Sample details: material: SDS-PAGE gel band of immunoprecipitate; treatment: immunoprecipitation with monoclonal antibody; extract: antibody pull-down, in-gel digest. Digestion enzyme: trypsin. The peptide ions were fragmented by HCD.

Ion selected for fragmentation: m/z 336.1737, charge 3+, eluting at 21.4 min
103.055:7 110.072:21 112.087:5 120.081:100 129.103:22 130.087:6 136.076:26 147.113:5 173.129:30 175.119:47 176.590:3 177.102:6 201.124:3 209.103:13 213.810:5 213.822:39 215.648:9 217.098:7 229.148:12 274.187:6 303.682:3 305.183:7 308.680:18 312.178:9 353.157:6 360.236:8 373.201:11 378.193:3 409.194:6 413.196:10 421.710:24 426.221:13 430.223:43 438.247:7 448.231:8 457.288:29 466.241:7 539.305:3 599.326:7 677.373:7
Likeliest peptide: FNEGERVR
Confidence in the match: 99%
Mods: none | Elemental formula: C42H67N15O14 | Intensity explained: 45% | Neutral mass: 1005.499 Da
Ions assigned:
175.119  y1 +R
274.187  y2 +V
215.648  y3^2 +R
308.680  y5^2 +GE
373.201  y6^2 +E
430.223  y7^2 +N
599.326  y5-NH3
421.710  y7-NH3^2
112.087  immonium R-NH3
120.081  immonium F